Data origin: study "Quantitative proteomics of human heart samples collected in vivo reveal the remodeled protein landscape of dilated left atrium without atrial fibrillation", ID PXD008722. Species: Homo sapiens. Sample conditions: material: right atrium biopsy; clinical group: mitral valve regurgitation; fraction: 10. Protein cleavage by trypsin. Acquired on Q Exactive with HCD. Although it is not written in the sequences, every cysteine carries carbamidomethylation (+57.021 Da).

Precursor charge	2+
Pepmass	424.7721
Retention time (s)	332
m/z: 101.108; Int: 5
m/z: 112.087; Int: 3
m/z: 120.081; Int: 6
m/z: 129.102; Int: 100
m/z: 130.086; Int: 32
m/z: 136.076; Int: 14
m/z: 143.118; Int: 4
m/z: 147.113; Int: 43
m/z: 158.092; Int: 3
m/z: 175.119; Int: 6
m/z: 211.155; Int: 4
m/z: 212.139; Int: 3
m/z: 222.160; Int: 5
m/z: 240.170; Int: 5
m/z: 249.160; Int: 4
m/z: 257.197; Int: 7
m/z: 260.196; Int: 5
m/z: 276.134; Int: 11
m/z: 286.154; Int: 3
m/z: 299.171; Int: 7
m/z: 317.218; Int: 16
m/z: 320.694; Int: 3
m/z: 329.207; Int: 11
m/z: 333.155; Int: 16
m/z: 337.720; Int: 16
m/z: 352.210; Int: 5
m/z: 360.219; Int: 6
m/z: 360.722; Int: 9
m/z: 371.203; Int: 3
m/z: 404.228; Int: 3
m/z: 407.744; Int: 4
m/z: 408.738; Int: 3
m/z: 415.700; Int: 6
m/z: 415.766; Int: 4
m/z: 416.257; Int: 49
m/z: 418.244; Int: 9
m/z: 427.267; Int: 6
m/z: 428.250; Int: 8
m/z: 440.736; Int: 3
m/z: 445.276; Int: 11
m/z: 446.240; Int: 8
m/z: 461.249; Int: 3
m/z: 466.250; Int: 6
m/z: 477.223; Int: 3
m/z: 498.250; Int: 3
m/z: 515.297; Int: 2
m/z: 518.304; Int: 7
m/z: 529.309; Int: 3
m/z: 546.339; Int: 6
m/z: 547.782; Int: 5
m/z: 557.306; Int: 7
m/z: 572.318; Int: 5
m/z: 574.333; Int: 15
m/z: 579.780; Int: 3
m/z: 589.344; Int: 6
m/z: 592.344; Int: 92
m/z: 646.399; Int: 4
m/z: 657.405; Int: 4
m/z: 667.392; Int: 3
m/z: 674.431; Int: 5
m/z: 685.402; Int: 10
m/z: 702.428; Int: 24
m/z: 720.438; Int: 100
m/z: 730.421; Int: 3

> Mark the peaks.
a1 101.108; imm. F 120.081; y1-H2O 129.102; y1-NH3 130.086; y1 147.113; b2-NH3 240.170; b2 257.197; y2 260.196; int FQ 276.134; int QGI 299.171; y3 317.218; int FQG 333.155; y6-NH3 2+ 352.210; y6 2+ 360.722; int KFQ 404.228; precursor-H2O 2+ 415.766; precursor-NH3 2+ 416.257; y4-H2O 427.267; y4-NH3 428.250; y4 445.276; int FQGI 446.240; int KFQG 461.249; b4-NH3 515.297; b5-NH3 572.318; b5 589.344; y5 592.344; a6 674.431; b6-NH3 685.402; b6 702.428; y6 720.438

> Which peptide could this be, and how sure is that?
KKFQGIK
Probability correct: 0.99

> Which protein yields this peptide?
Destrin (DSTN, P60981), residues 126 to 132.